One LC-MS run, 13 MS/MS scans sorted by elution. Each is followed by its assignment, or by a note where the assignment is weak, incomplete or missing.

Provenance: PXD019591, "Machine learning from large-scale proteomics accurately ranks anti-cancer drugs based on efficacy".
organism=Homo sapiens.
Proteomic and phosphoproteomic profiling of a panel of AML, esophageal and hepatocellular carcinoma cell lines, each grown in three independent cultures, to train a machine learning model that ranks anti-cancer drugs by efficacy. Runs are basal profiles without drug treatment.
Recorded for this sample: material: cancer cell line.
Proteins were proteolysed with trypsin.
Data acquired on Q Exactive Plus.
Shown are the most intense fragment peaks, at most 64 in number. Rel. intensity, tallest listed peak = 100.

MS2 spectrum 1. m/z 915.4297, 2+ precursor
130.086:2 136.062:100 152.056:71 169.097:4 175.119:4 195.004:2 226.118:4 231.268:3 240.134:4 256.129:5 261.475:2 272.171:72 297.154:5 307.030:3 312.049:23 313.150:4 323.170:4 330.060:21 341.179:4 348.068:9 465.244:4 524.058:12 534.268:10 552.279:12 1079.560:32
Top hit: SPAGPAATPAQAQAAST(+79.97)PR
Confidence: 80%
Runners-up: SPAGPAATPAQAQAAS(+79.97)TPR 10%
Fragment ions (top candidate):
175.119	y1
272.171	y2
256.129	b3
313.150	b4
552.279	b7
1079.560	y11-H3PO4
534.268	b7-H2O
226.118	internal-PAG
240.134	internal-PAA
297.154	internal-PAQ
323.170	internal-PAGP
341.179	internal-PAAT
465.244	internal-PAGPAA

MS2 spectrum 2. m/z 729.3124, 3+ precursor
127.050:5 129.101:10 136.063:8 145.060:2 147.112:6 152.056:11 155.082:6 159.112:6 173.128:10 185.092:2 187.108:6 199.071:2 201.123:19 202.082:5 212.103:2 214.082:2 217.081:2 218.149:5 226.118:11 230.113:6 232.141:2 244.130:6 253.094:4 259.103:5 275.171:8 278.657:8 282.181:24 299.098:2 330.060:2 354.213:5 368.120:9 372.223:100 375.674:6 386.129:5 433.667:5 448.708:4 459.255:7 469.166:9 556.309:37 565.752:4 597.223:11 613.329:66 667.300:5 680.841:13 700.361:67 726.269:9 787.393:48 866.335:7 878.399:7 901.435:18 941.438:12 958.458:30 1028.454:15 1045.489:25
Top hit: LSVSS(+79.97)NDTQESGNSSGPSPGAK
Confidence: 35%
Runners-up: LSVS(+79.97)SNDTQESGNSSGPSPGAK 35%; LSVSSNDT(+79.97)QESGNSSGPSPGAK 25%
Fragment ions (top candidate):
147.112	y1
218.149	y2
275.171	y3
372.223	y4
459.255	y5
556.309	y6
278.657	y6++
613.329	y7
700.361	y8
787.393	y9
901.435	y10
958.458	y11
1045.489	y12
201.123	b2
129.101	y1-H2O
354.213	y4-H2O
941.438	y11-NH3
1028.454	y12-NH3
282.181	b3-H2O
866.335	b8-H2O
173.128	a2
127.050	internal-SG-H2O
145.060	internal-SG
155.082	internal-GP
159.112	internal-SV-CO
185.092	internal-PS
187.108	internal-SV
199.071	internal-DT-H2O
202.082	internal-NS
212.103	internal-TQ-H2O
217.081	internal-DT
226.118	internal-PGA
230.113	internal-TQ
259.103	internal-SGN

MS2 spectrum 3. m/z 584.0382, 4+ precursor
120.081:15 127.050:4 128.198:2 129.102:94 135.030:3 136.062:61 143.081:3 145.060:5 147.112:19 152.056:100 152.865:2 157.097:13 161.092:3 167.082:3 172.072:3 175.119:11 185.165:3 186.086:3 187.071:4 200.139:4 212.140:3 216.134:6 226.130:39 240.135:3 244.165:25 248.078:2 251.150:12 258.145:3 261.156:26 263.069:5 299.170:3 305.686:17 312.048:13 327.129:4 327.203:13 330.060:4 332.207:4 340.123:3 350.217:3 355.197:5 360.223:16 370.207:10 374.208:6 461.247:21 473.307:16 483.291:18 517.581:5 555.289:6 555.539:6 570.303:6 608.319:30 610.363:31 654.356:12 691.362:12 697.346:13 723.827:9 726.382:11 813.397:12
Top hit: KPSGLNGEASKS(+79.97)QEMVHLVNK
Confidence: 50%
Runners-up: KPSGLNGEAS(+79.97)KSQEMVHLVNK 45%
Fragment ions (top candidate):
147.112	y1
261.156	y2
360.223	y3
473.307	y4
610.363	y5
305.686	y5++
517.581	y13+++
157.097	b3++
370.207	b4
483.291	b5
299.170	b6++
654.356	b7
129.102	y1-H2O
691.362	y12-H3PO4++
813.397	b16-H3PO4++
240.135	internal-SGL-H2O
258.145	internal-SGL
327.203	internal-LVN
350.217	internal-VHL
355.197	internal-PSGL

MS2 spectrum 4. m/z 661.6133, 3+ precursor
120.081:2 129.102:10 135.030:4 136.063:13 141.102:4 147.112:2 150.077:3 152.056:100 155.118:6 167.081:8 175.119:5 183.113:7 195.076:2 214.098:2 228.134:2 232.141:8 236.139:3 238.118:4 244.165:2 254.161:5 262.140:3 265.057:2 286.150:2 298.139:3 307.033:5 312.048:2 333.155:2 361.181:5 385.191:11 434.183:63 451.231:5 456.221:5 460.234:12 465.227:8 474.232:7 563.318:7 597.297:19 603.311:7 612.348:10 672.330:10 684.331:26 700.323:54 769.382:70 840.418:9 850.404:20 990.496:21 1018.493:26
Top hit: ERVPDSPS(+79.97)PAPS(+79.97)LEEGR
Confidence: 95%
Mods: phosphorylation on S8 and phosphorylation on S12
Precursor mass error: -0.1 ppm
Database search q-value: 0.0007
Fragment ions:
175.119	y1
232.141	y2
361.181	y3
603.311	y5
434.183	y7++
286.150	b2
597.297	b5
684.331	b6
672.330	y6-H3PO4
769.382	y7-H3PO4
385.191	y7-H3PO4++
840.418	y8-H3PO4
850.404	b8-H3PO4
474.232	b9-H3PO4++
1018.493	b10-H3PO4
265.057	internal-PS(+79.97)

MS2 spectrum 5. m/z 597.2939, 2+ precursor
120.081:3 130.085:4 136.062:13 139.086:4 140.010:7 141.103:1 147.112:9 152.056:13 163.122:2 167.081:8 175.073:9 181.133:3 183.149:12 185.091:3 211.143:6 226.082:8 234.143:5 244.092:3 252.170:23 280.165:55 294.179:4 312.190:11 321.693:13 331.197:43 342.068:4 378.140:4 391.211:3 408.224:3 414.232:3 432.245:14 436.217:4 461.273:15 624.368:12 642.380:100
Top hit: SSS(+79.97)PIPLTPSK
Confidence: 99%
Mods: phosphorylation on S3
Precursor mass error: -0.7 ppm
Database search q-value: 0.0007
Fragment ions:
147.112	y1
234.143	y2
331.197	y3
432.245	y4
642.380	y6
321.693	y6++
175.073	b2
342.068	b3
130.085	y1-NH3
414.232	y4-H2O
624.368	y6-H2O
461.273	y9-H3PO4++
244.092	b3-H3PO4
167.081	internal-PS-H2O
183.149	internal-PI-CO
185.091	internal-PS
211.143	internal-PI
294.179	internal-PLT-H2O
312.190	internal-PLT
378.140	internal-S(+79.97)PI

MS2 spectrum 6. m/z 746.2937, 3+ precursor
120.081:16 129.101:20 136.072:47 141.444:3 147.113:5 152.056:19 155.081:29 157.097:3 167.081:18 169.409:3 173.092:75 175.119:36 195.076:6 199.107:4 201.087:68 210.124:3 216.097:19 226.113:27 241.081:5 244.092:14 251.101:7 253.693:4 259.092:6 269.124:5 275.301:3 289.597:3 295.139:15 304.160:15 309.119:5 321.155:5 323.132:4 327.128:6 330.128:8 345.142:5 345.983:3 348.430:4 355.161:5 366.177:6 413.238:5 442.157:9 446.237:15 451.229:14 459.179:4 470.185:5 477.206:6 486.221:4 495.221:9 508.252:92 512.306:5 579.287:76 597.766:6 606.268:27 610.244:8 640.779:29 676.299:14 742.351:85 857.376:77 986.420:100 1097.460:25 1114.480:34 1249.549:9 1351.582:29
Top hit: AEENTDQAS(+79.97)PQEDYAGFER
Confidence: 99%
Mods: phosphorylation on S9
Precursor mass error: -0.0 ppm
Fragment ions:
175.119	y1
304.160	y2
451.229	y3
508.252	y4
579.287	y5
742.351	y6
857.376	y7
986.420	y8
1114.480	y9
606.268	y10++
201.087	b2
330.128	b3
1097.460	y9-NH3
640.779	y11-H3PO4++
1351.582	y12-H3PO4
676.299	y12-H3PO4++
173.092	a2
216.097	internal-NT
241.081	internal-EE-H2O
244.092	internal-EN
259.092	internal-EE
327.128	internal-ENT-H2O
345.142	internal-ENT
355.161	internal-PQE
459.179	internal-NTDQ
470.185	internal-PQED
120.081	imm. F

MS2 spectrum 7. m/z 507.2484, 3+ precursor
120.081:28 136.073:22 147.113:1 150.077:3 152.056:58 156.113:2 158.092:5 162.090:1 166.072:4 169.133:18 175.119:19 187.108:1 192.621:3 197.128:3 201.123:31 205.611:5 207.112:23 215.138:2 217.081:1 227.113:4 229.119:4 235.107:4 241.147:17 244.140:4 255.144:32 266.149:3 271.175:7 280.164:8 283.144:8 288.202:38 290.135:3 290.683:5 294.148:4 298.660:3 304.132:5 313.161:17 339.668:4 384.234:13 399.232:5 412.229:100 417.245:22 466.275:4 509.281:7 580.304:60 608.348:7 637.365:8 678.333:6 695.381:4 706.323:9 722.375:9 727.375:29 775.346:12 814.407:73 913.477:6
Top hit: SRS(+79.97)VPVSFYEIR
Confidence: 98%
Mods: phosphorylation on S3
Precursor mass error: +0.1 ppm
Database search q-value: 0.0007
Fragment ions:
175.119	y1
288.202	y2
417.245	y3
580.304	y4
727.375	y5
814.407	y6
913.477	y7
244.140	b2
304.132	b5++
706.323	b6
158.092	y1-NH3
271.175	y2-NH3
399.232	y3-H2O
227.113	b2-NH3
313.161	b3-H3PO4
412.229	b4-H3PO4
509.281	b5-H3PO4
255.144	b5-H3PO4++
608.348	b6-H3PO4
695.381	b7-H3PO4
775.346	b7-H2O
678.333	a6
169.133	internal-VP-CO
187.108	internal-VS
197.128	internal-VP
207.112	internal-SF-CO
235.107	internal-SF
120.081	imm. F
136.073	imm. Y

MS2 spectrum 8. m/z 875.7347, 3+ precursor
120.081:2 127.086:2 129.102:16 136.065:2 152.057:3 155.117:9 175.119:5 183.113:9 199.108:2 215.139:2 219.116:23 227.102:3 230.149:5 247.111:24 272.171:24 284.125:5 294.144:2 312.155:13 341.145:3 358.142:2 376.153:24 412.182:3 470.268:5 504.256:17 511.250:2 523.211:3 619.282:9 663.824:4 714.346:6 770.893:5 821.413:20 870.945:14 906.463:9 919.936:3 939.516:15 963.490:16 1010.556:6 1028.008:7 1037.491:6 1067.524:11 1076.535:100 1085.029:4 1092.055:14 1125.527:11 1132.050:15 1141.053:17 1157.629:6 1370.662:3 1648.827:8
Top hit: M(+15.99)VEPENAVTITPLRPEDDYS(+79.97)PR
Confidence: 99%
Mods: oxidation on M1 and phosphorylation on S20
Precursor mass error: -0.3 ppm
Fragment ions:
175.119	y1
272.171	y2
919.936	y15++
1125.527	y19++
247.111	b2
376.153	b3
504.256	y4-H3PO4
619.282	y5-H3PO4
663.824	y11-H3PO4++
714.346	y12-H3PO4++
770.893	y13-H3PO4++
821.413	y14-H3PO4++
870.945	y15-H3PO4++
906.463	y16-H3PO4++
963.490	y17-H3PO4++
1028.008	y18-H3PO4++
1076.535	y19-H3PO4++
1141.053	y20-H3PO4++
183.113	b2-CH4SO
312.155	b3-CH4SO
358.142	b3-H2O
219.116	a2
199.108	internal-TP
215.139	internal-TI
227.102	internal-EP
341.145	internal-PEN
412.182	internal-PENA
511.250	internal-PENAV

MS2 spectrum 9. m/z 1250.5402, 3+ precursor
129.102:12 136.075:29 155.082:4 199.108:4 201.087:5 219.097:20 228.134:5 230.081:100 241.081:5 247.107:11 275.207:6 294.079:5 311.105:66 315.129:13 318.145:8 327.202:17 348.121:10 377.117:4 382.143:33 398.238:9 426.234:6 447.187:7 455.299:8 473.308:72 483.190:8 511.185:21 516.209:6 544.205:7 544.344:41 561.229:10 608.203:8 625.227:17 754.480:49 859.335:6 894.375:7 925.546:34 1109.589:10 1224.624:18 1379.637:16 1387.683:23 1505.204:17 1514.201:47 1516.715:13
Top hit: YM(+15.99)AENPTAGVVQEEEEDNLEYDS(+79.97)DGNPIAPTKK
Confidence: 90%
Mods: oxidation on M2 and phosphorylation on S23
Precursor mass error: +0.3 ppm
Fragment ions:
275.207	y2
473.308	y4
544.344	y5
754.480	y7
925.546	y9
311.105	b2
382.143	b3
511.185	b4
625.227	b5
129.102	y1-H2O
455.299	y4-H2O
1109.589	y11-H3PO4
1224.624	y12-H3PO4
1387.683	y13-H3PO4
1516.715	y14-H3PO4
1379.637	y25-H3PO4++
1514.201	y28-H3PO4++
247.107	b2-CH4SO
318.145	b3-CH4SO
447.187	b4-CH4SO
561.229	b5-CH4SO
608.203	b5-NH3
483.190	a4
199.108	internal-PT
201.087	internal-AE
228.134	internal-VQ
315.129	internal-AEN
327.202	internal-VVQ
348.121	internal-M(+15.99)AE
398.238	internal-APTK
426.234	internal-PTAGV
136.075	imm. Y

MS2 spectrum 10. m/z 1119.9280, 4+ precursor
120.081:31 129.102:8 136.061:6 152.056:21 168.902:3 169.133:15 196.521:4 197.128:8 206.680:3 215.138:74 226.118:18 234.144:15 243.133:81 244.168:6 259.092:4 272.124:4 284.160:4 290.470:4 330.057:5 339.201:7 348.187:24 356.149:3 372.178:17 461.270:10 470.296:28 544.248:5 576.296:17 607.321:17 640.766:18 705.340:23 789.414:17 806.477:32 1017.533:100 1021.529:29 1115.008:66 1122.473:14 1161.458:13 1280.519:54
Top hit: IEEPVSMEMDNHMSDKDESC(+57.02)YDNAEAAFS(+79.97)DDEEDLNSK
Confidence: 60%
Fragment ions:
234.144	y2
348.187	y3
461.270	y4
576.296	y5
705.340	y6
243.133	b2
372.178	b3
129.102	y1-H2O
1280.519	y11-H3PO4
640.766	y11-H3PO4++
215.138	a2
169.133	internal-PV-CO
197.128	internal-PV
259.092	internal-EE
272.124	internal-AEA
284.160	internal-PVS
120.081	imm. F

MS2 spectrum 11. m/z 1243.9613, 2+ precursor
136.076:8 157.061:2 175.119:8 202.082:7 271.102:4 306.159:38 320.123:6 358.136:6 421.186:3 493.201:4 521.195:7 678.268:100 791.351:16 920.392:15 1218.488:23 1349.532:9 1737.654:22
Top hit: SNSSYLGSDEMGS(+79.97)GDELPC(+57.02)DMR
Confidence: 90%
Mods: phosphorylation on S13 and carbamidomethylation on C19
Precursor mass error: +0.3 ppm
Fragment ions:
175.119	y1
306.159	y2
421.186	y3
678.268	y5
791.351	y6
920.392	y7
202.082	b2
1218.488	y11-H3PO4
1349.532	y12-H3PO4
1737.654	y16-H3PO4
271.102	b3-H2O
358.136	b4-H2O
521.195	b5-H2O
136.076	imm. Y

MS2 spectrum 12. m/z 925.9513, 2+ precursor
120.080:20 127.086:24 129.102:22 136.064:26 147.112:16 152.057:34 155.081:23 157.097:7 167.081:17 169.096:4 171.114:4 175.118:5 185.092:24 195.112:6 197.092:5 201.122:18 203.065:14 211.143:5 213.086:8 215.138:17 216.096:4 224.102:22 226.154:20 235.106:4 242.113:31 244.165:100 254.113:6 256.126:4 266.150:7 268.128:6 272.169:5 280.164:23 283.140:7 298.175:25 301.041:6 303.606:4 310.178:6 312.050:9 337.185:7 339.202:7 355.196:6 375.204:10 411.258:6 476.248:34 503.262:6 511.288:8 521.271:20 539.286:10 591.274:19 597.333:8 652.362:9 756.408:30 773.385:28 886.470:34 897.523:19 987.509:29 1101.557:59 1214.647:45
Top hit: GPSPSLLNTIS(+79.97)LDTMPK
Confidence: 98%
Mods: phosphorylation on S11
Precursor mass error: -0.9 ppm
Fragment ions:
147.112	y1
244.165	y2
375.204	y3
476.248	y4
591.274	y5
155.081	b2
242.113	b3
539.286	b6
652.362	b7
129.102	y1-H2O
226.154	y2-H2O
773.385	y7-H3PO4
886.470	y8-H3PO4
987.509	y9-H3PO4
1101.557	y10-H3PO4
1214.647	y11-H3PO4
756.408	y14-H3PO4++
224.102	b3-H2O
521.271	b6-H2O
127.086	a2
511.288	a6
157.097	internal-PS-CO
167.081	internal-PS-H2O
185.092	internal-PS
201.122	internal-SL
215.138	internal-TI
216.096	internal-NT
280.164	internal-PSL-H2O
298.175	internal-PSL
411.258	internal-PSLL

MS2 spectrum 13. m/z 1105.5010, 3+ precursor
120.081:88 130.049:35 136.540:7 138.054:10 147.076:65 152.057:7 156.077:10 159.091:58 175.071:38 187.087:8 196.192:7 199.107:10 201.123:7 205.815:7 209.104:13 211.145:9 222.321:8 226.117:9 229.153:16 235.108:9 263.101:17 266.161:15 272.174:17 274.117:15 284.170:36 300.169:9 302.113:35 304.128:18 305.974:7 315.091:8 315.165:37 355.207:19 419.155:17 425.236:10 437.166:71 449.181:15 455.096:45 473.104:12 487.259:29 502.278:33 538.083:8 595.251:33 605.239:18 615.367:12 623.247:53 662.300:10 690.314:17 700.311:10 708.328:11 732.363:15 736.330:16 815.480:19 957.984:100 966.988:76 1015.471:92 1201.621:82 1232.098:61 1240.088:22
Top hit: SSFDWLTGSSTDPLVDHTS(+79.97)PSSDSLLFAHK
Confidence: 80%
Runners-up: SSFDWLTGSSTDPLVDHT(+79.97)SPSSDSLLFAHK 5%
Fragment ions (top candidate):
284.170	y2
355.207	y3
502.278	y4
615.367	y5
815.480	y7
1201.621	y11
175.071	b2
437.166	b4
623.247	b5
736.330	b6
266.161	y2-H2O
966.988	y18-H3PO4++
304.128	b3-H2O
419.155	b4-H2O
605.239	b5-H2O
147.076	a2
595.251	a5
201.123	internal-SL
209.104	internal-AH
211.145	internal-PL
235.108	internal-SF
263.101	internal-FD
272.174	internal-WL-CO
274.117	internal-DW-CO
300.169	internal-WL
302.113	internal-DW
449.181	internal-FDW
120.081	imm. F
159.091	imm. W